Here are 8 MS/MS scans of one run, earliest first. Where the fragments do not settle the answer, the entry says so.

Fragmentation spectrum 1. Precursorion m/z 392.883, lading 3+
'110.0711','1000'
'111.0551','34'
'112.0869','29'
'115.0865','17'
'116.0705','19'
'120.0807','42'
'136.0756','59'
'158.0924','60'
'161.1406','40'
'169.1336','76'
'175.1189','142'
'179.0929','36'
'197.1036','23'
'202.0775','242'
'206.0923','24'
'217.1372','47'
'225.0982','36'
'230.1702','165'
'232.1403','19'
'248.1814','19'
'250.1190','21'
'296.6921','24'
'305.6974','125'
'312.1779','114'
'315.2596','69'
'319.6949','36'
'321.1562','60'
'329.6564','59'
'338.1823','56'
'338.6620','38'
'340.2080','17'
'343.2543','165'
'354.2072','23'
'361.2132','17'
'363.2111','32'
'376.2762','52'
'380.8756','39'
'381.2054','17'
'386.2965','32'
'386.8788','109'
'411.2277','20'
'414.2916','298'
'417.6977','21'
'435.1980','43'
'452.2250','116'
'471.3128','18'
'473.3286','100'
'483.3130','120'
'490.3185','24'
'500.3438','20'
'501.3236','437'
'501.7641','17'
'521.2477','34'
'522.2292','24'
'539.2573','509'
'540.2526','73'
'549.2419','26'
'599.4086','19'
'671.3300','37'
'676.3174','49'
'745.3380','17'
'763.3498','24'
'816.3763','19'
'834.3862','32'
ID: (+229.16)-LASHSNYR
Reliability: confident, 99%
Explained intensity: 76%
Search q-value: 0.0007
Residues the ladder does not order: none
Matched peaks: immonium H (110.0711); y4 (539.2573); b3 (501.3236); b2 (414.2916); b1 (343.2543); whole tag (230.1702); y1 (175.1189); b3-H2O (483.3130); y3 (452.2250); precursor-H2O³⁺ (386.8788); a3 (473.3286); a1 (315.2596); y2-NH3 (321.1562); y1-NH3 (158.0924); immonium Y (136.0756); y5-H2O²⁺ (329.6564); y2 (338.1823); y5 (676.3174); y3-NH3 (435.1980); y5²⁺ (338.6620); b4²⁺ (319.6949); internal SH (225.0982); y4-H2O (521.2477); a2 (386.2965); y7 (834.3862); b5²⁺ (363.2111); immonium R-NH3 (112.0869); y6 (763.3498); y4-NH3 (522.2292); b5-H2O²⁺ (354.2072); internal SH-CO (197.1036); y7²⁺ (417.6977); b6-H2O²⁺ (411.2277); y7-H2O (816.3763); y6-H2O (745.3380); b7²⁺ (501.7641)

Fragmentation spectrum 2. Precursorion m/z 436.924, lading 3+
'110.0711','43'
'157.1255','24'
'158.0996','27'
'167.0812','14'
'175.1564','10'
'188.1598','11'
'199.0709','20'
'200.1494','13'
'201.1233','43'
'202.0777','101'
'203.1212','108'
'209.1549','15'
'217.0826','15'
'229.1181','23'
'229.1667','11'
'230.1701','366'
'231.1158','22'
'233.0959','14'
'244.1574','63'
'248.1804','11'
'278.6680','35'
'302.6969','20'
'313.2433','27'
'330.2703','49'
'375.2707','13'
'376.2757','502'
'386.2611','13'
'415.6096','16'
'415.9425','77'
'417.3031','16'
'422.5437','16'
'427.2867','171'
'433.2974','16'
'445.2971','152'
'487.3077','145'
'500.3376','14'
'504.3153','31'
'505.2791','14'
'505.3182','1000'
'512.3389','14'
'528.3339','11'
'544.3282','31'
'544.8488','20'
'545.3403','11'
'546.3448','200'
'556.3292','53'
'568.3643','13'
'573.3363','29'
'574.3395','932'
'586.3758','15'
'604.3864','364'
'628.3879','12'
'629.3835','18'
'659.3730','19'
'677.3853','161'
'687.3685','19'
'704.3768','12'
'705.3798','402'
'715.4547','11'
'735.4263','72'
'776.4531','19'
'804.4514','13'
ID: K(+229.16)SEMVEK(+229.16)
Reliability: likely, 80%
Matched peaks: y2 (505.3182); b3 (574.3395); y1 (376.2757); b4 (705.3798); whole tag (230.1701); y3 (604.3864); a3 (546.3448); b2-H2O (427.2867); a4 (677.3853); b2 (445.2971); y2-H2O (487.3077); internal MV-CO (203.1212); y4 (735.4263); y2-H2O²⁺ (244.1574); b3-H2O (556.3292); a1 (330.2703); internal VE-CO (201.1233); b3-H2O²⁺ (278.6680); internal VE (229.1181); internal MV (231.1158); internal SE-H2O (199.0709); y3²⁺ (302.6969); b4-H2O (687.3685); a5 (776.4531); a2 (417.3031); internal SE (217.0826); y3-H2O (586.3758); b5 (804.4514)

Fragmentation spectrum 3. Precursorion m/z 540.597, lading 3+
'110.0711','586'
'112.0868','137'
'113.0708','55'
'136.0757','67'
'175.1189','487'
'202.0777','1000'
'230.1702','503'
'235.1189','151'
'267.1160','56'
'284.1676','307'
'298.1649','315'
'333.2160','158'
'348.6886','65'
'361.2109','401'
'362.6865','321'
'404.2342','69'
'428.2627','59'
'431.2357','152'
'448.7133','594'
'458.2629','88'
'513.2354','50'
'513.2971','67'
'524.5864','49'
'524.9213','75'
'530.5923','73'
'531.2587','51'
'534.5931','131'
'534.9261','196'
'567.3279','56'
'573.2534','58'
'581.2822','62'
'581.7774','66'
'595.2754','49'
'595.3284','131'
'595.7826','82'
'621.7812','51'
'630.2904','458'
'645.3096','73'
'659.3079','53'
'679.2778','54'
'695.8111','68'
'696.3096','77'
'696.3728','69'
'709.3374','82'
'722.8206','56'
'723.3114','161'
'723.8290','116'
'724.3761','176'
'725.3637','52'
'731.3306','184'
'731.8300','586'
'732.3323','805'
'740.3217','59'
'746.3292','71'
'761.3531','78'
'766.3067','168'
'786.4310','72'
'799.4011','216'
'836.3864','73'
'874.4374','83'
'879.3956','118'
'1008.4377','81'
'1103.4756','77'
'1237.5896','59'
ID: no peptide assigned

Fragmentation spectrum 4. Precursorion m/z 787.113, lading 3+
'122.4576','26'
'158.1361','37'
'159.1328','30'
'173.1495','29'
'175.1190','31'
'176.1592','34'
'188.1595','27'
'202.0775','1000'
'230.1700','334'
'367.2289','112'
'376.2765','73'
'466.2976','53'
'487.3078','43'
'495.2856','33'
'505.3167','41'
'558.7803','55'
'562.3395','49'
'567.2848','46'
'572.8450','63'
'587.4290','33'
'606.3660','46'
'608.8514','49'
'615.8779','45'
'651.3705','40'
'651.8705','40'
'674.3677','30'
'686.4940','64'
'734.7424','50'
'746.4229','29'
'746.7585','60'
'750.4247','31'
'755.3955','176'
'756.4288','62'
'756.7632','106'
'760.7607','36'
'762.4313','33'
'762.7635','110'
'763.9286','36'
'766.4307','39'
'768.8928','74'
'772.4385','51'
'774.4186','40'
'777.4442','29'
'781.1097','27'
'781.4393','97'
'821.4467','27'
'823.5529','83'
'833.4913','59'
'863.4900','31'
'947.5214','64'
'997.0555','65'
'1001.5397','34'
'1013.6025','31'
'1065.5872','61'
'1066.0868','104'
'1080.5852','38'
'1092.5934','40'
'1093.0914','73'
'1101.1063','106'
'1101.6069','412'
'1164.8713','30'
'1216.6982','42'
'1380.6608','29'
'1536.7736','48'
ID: unassigned

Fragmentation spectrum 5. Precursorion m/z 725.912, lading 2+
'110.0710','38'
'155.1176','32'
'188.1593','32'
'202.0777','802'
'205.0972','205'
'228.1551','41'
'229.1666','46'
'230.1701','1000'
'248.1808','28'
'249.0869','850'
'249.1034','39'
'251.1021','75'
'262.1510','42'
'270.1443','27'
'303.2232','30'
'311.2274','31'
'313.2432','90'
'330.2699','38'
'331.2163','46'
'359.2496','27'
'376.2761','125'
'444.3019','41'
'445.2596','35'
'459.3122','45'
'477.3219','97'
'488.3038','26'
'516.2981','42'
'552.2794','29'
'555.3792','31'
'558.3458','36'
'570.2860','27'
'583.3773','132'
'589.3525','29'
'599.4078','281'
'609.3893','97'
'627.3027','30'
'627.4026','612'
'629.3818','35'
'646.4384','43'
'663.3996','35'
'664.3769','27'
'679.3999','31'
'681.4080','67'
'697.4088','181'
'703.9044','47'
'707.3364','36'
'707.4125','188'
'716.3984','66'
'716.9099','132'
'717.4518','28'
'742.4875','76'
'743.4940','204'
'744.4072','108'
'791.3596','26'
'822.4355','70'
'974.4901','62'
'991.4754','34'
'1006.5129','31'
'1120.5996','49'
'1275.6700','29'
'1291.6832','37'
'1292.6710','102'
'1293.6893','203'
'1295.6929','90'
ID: (+229.16)-TNAIDTETK(+229.16)
Reliability: confident, 99%
Explained intensity: 29%
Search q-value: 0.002
Residues the ladder does not order: T6-E7
Matched peaks: whole tag (230.1701); y4 (707.4125); precursor-H2O²⁺ (716.9099); y1 (376.2761); b5 (744.4072); y2 (477.3219); y5 (822.4355); b7 (974.4901); y8 (1120.5996); b1 (331.2163); y2-H2O (459.3122); b3 (516.2981); b4 (629.3818); b2 (445.2596); a1 (303.2232); y1-NH3 (359.2496); a3 (488.3038)

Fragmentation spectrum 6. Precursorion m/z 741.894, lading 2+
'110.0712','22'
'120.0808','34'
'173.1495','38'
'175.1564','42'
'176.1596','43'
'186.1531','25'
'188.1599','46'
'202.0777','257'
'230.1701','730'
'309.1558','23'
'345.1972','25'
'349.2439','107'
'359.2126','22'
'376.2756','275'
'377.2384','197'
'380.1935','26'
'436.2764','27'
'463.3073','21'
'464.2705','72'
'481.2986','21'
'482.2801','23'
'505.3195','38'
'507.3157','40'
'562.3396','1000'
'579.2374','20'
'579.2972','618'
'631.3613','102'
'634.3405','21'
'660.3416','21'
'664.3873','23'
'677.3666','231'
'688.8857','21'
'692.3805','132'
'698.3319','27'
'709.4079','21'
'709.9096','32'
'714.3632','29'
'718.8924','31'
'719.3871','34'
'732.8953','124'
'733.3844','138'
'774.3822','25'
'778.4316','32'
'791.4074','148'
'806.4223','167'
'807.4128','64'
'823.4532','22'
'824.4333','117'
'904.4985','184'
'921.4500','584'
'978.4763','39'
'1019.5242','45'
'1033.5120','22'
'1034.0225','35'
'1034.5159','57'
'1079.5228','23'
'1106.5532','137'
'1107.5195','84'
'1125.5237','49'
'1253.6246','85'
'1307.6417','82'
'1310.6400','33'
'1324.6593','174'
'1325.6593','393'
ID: (+229.16)-FSDINN(+0.98)GEK(+229.16)
Reliability: confident, 99%
Explained intensity: 71%
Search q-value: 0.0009
Residues the ladder does not order: none
Matched peaks: y3 (562.3396); whole tag (230.1701); b3 (579.2972); b6 (921.4500); y1 (376.2756); y4 (677.3666); b1 (377.2384); y6 (904.4985); b5 (806.4223); y5 (791.4074); precursor-NH3²⁺ (733.3844); y8 (1106.5532); b4 (692.3805); precursor-H2O²⁺ (732.8953); a1 (349.2439); b8 (1107.5195); b2 (464.2705); y7 (1019.5242); b7 (978.4763); y2 (505.3195); immonium F (120.0808); a5 (778.4316); a2 (436.2764); y5-NH3 (774.3822); a4 (664.3873); a8 (1079.5228); y4-NH3 (660.3416)

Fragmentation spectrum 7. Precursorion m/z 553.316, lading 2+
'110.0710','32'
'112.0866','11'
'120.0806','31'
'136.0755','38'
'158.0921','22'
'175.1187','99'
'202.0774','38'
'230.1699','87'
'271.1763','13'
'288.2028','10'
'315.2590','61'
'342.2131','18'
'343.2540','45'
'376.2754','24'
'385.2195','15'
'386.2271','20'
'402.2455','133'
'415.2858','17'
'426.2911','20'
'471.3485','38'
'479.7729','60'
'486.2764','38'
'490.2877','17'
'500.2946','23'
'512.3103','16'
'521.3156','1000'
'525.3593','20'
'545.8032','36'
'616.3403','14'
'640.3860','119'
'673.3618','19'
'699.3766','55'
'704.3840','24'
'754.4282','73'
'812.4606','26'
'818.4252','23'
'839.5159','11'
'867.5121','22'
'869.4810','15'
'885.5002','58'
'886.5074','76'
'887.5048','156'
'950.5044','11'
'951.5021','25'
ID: (+229.16)-LM(+15.99)VDNLR
Reliability: confident, 99%
Explained intensity: 70%
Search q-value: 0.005
Residues the ladder does not order: V3-D4
Matched peaks: precursor-CH4SO²⁺ (521.3156); y3 (402.2455); b4-CH4SO (640.3860); y1 (175.1187); whole tag (230.1699); b5-CH4SO (754.4282); a1 (315.2590); y6-CH4SO (699.3766); b1 (343.2540); b4 (704.3840); b5 (818.4252); y1-NH3 (158.0921); b6-CH4SO (867.5121); b2-CH4SO (426.2911); b3-CH4SO (525.3593); b2 (490.2877); y3-NH3 (385.2195); y5 (616.3403); y2-NH3 (271.1763); immonium R-NH3 (112.0866); y2 (288.2028)

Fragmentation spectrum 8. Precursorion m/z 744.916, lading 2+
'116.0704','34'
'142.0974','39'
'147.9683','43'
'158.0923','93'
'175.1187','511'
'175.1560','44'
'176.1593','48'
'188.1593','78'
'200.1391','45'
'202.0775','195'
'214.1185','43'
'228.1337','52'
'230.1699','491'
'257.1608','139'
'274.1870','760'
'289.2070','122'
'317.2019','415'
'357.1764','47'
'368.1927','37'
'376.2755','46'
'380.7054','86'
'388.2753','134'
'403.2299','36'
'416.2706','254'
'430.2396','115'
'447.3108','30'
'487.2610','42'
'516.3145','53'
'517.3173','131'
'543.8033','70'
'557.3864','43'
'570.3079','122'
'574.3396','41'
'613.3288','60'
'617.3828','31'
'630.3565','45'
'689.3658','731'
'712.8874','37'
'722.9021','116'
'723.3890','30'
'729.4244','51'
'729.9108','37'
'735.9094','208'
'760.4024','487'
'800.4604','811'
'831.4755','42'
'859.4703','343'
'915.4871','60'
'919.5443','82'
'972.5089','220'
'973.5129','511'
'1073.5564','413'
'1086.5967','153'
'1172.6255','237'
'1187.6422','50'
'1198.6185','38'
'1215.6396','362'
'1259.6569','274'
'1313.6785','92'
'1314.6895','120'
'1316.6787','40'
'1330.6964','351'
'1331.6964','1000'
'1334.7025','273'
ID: unknown

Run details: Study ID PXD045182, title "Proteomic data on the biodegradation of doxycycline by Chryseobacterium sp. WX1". Origin (species): Chryseobacterium sp. P567. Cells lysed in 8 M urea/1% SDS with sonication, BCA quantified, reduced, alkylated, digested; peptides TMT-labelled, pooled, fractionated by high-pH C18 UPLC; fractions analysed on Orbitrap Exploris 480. Recorded for this sample: strain: WX1; material: cells; time: 24 h; medium: doxycycline degradation medium. The proteins underwent trypsin digestion. Mass spectrometer Orbitrap Exploris 480, fragmentation HCD.